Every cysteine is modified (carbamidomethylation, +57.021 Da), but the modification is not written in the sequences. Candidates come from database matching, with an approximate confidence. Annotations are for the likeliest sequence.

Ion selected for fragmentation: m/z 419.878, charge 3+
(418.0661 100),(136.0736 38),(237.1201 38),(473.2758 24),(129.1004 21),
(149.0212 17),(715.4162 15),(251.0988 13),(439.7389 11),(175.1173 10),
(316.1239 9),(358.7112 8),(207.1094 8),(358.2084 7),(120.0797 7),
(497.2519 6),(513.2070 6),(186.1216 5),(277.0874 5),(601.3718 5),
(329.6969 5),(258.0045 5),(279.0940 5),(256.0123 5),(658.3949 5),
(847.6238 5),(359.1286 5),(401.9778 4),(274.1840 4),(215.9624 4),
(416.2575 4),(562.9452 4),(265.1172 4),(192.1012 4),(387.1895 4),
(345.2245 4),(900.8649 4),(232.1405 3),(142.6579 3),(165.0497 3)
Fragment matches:
y1 +R 175.1173
y2 +G 232.1405
y3 +I 345.2245
y4 +A 416.2575
y5 +G 473.2758
y6 +K 601.3718
y7 +G 658.3949
y7^2 329.6969
y8 +G 715.4162
y8^2 358.2084
y9^2 +Y 439.7389
y10^2 +D 497.2519
b2 +TY 265.1172
a2 237.1201
internal GK 186.1216
internal YD-CO 251.0988
internal YD 279.0940
immonium Y 136.0736
Assignment: TYDYGGKGAIGR [99%]
Elemental formula: C55H84N16O18 | Calculated monoisotopic mass: 1256.6149 Da | Share of listed intensity explained: 46% | Bond coverage: 10 of 11 | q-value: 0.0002

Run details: In terms of species, the sample is from Arabidopsis thaliana. Digestion was done with trypsin. Instrument: Orbitrap Exploris 480, HCD.